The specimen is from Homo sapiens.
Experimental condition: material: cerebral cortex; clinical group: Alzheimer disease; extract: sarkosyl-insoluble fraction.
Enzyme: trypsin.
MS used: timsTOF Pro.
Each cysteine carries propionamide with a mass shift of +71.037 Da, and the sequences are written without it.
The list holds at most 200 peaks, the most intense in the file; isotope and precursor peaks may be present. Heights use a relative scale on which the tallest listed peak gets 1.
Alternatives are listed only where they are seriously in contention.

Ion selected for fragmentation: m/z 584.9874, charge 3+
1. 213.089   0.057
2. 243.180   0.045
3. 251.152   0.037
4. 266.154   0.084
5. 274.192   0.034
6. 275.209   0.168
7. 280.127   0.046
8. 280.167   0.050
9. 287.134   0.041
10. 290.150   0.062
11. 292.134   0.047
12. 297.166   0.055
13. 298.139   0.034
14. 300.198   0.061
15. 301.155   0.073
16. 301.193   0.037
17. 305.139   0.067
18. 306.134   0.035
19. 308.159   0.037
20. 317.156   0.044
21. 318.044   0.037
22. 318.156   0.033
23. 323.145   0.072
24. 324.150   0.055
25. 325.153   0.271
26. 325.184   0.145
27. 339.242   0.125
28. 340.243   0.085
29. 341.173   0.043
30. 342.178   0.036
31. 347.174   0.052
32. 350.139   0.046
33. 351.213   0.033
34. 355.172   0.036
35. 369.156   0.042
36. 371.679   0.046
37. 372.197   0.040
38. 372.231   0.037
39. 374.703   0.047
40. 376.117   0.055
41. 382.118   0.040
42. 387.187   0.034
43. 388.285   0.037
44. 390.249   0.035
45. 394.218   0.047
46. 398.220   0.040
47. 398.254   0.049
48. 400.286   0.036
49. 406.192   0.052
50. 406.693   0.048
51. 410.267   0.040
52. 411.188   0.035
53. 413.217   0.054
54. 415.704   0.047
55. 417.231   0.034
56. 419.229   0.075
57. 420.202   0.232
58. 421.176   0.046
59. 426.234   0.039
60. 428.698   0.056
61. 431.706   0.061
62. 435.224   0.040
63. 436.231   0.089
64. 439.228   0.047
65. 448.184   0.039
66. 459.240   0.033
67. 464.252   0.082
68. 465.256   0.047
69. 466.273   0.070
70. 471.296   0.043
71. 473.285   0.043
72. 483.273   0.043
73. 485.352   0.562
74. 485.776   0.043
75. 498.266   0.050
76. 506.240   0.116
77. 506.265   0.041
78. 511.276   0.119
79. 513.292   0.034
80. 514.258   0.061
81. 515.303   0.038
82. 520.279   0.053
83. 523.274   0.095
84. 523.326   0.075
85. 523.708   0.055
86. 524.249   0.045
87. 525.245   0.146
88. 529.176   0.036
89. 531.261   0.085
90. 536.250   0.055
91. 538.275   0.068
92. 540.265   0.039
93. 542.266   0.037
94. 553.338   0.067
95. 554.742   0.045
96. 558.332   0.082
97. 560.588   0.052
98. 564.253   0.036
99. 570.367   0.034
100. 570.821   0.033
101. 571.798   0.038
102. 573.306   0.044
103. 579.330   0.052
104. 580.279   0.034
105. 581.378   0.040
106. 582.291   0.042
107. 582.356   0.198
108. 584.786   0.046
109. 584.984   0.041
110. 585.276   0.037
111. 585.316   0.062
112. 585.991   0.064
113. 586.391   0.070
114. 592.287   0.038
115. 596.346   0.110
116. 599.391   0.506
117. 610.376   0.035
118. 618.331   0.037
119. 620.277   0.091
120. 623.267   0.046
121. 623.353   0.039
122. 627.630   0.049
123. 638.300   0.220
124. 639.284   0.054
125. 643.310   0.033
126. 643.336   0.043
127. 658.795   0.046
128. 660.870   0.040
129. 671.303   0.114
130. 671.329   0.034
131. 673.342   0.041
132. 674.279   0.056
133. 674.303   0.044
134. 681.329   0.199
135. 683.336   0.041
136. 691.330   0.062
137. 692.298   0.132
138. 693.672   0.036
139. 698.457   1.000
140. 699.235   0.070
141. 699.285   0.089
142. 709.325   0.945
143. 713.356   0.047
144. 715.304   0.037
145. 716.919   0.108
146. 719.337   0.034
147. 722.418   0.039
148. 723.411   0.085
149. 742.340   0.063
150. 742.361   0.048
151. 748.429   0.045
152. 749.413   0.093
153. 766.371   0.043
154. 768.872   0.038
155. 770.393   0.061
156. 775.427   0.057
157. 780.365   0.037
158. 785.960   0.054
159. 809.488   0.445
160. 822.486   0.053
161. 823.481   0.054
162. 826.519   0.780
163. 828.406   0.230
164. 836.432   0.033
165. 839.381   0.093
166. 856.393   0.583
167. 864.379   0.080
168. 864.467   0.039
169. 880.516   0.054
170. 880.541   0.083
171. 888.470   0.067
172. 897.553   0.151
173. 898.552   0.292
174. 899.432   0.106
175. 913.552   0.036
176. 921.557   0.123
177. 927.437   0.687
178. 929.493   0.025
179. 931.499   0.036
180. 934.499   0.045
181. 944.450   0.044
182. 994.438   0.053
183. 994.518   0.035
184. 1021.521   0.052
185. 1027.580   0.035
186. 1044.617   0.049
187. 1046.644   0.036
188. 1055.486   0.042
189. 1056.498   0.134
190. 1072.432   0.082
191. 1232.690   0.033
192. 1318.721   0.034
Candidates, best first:
  GQHLSDAFAQVNPLKK (prob. 99%)
PTMs: none
Formula: C78H125N23O23
Monoisotopic mass: 1751.9319 Da
Precursor error: +4.8 ppm
Cleavages seen: 11 of 15
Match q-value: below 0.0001
Protein: Glutathione S-transferase theta-1 (GSTT1, P30711)
Position in protein: 38-53
Organism: Homo sapiens
Measured neutral mass: 1751.940 Da
Stretches of unproven order: G1-H3, S5-D6
Fragment annotation:
243.180 → y4++
251.152 → internal HL
275.209 → y2
290.150 → internal AFA
300.198 → y5++
305.139 → b3-H2O
323.145 → b3
339.242 → internal PLK
342.178 → internal QVN
347.174 → internal FAQ
355.172 → b7++
387.187 → internal LSDA
388.285 → y3
413.217 → internal AQVN
428.698 → b8++
436.231 → b4
439.228 → internal QVNP
485.352 → y4
506.240 → b5-NH3
558.332 → y10++
582.356 → y5-NH3
584.984 → precursor+++
585.316 → precursor+++ isotope
599.391 → y5
620.277 → b6-H2O
638.300 → b6
681.329 → a7
683.336 → b13++
691.330 → b7-H2O
692.298 → b7-NH3
698.457 → y6
709.325 → b7
775.427 → y14-H2O++
809.488 → y7-NH3
826.519 → y7
828.406 → a8
839.381 → b8-NH3
856.393 → b8
880.516 → y8-NH3
897.553 → y8
899.432 → a9
927.437 → b9
1027.580 → y9-NH3
1044.617 → y9
1055.486 → b10